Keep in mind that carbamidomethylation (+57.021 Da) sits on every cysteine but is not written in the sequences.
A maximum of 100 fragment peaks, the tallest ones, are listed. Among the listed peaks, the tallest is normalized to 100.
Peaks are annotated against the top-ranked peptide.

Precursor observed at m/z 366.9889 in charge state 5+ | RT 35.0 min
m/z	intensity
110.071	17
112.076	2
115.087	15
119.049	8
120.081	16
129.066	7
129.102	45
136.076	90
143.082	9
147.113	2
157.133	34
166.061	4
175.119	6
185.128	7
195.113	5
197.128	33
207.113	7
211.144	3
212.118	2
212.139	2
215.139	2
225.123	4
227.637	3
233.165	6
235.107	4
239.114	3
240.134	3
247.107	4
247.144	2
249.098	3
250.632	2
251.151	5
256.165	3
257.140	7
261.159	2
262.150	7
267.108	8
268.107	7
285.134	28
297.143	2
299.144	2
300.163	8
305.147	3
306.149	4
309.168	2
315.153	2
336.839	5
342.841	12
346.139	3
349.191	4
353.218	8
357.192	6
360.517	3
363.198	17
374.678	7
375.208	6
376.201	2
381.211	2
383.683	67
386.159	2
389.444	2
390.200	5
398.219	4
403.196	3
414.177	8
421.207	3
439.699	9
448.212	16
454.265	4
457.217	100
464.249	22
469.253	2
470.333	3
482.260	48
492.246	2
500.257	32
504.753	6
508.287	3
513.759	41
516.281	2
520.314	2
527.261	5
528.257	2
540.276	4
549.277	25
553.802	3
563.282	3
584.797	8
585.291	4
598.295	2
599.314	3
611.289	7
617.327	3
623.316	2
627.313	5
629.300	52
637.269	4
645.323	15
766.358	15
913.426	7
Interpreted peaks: 175.12 is y1, 262.15 is y2, 363.20 is y3, 500.26 is y4, 250.63 is y4 2+, 629.30 is y5, 315.15 is y5 2+, 766.36 is y6, 383.68 is y6 2+, 913.43 is y7, 457.22 is y7 2+, 305.15 is y7 3+, 513.76 is y8 2+, 342.84 is y8 3+, 549.28 is y9 2+, 584.80 is y10 2+, 390.20 is y10 3+, 611.29 is y5-H2O, 306.15 is y5-H2O 2+, 374.68 is y6-H2O 2+, 448.21 is y7-H2O 2+, 504.75 is y8-H2O 2+, 540.28 is y9-H2O 2+, 225.12 is b2-H2O, 353.22 is b3-H2O, 482.26 is b4-H2O, 645.32 is b5-H2O, 215.14 is a2, 115.09 is internal-AA-CO, 143.08 is internal-AA, 157.13 is internal-AI-CO, 185.13 is internal-AI, 207.11 is internal-YA-CO, 233.17 is internal-IF-CO, 235.11 is internal-YA, 239.11 is internal-HT, 249.10 is internal-HE-H2O, 256.17 is internal-AAI, 257.14 is internal-FH-CO, 261.16 is internal-IF, 267.11 is internal-HE, 285.13 is internal-FH, 398.22 is internal-IFH, 403.20 is internal-KEY-H2O, 414.18 is internal-FHE, 421.21 is internal-KEY, 469.25 is internal-AIFH, 492.25 is internal-KEYA, 527.26 is internal-IFHE, 110.07 is immonium H, 120.08 is immonium F, 136.08 is immonium Y
Likeliest peptide: EIKEYAAIFHEHTSR
ID confidence: confident
Other possibilities: none found
Modifications: none; Chemical formula: C82H123N23O25; Error: +1.1 ppm; Matched intensity: 76%; Protein's organism: Homo sapiens; Precursor neutral mass: 1829.908 Da

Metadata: This one is from Homo sapiens. Digestion was done with trypsin. Note that fragmentation was by HCD.